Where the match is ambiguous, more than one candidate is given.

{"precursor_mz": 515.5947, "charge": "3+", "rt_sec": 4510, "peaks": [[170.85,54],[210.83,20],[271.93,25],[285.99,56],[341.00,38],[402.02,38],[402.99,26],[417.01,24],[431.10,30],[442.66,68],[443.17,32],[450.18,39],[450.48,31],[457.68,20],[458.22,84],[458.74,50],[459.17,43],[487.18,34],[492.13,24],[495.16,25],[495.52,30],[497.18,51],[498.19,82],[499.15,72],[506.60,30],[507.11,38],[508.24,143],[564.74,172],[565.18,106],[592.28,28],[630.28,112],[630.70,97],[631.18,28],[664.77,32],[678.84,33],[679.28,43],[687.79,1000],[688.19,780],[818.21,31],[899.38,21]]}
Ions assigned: b3 (285.99) | y7²⁺ (442.66) | y8²⁺ (508.24) | y9²⁺ (564.74) | y10²⁺ (630.28) | y11²⁺ (687.79)
Peptide call: AVDMLMTNFHLPR - 0.99
Mods: none; Calculated mass: 1543.7639 Da; Precursor error: -1.1 ppm; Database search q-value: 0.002; Precursor neutral mass: 1543.762 Da; Residues whose order the peaks leave open: A1-V2, T7-R13

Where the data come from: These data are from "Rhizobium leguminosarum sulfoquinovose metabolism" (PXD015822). Species of origin: Rhizobium cf. leguminosarum. Sample conditions: material: whole cell lysate; treatment: sulfoquinovose. For digestion, trypsin was used. The fragmentation method was CID, and the measurements were made on LTQ Orbitrap Elite. Fragment tolerance: 0.5 m/z.